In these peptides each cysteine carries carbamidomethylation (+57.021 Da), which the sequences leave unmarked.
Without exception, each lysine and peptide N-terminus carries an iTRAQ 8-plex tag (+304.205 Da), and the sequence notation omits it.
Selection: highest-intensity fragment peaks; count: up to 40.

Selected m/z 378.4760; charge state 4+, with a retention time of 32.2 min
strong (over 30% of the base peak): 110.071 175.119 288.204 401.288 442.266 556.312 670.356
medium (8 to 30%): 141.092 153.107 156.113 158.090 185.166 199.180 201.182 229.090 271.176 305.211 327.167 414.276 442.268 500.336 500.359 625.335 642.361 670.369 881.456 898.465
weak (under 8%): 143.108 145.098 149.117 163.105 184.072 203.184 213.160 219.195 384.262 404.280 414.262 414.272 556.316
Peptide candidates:
#1 HNNLDLVIIR (90%)
Mods: only the fixed ones
Formula: C60[13C]7H115N20[15N]O18
Precursor mass error: -12.2 ppm
Intensity explained: 68%
Cleavages seen: 8 of 9
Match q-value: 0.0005
Source protein: Isocitrate dehydrogenase [NAD] subunit, mitochondrial (IDH3B, A0ABI7Z059)
Protein's organism: Felis catus
Neutral mass: 1509.875 Da
Residues whose order the peaks leave open: L4-D5
Ion assignments:
y1 +R: 175.119
y2 +I: 288.204
y3 +I: 401.288
y4 +V: 500.359
b1 +H: 442.268
b2 +N: 556.316
b3 +N: 670.356
b5 +LD: 898.465
y1-NH3: 158.090
y2-NH3: 271.176
y3-NH3: 384.262
b3-NH3++: 327.167
b5-NH3: 881.456
a1: 414.276
a3: 642.361
int LV-CO: 185.166
int LV: 213.160
immonium H: 110.071
cleaved tag: 305.211

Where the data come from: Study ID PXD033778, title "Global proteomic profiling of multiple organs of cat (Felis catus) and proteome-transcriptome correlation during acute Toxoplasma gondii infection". The material is from Felis catus. The sample: time: 7 days post-infection. The proteins had been digested by trypsin. The mass spectrometer was TripleTOF 5600.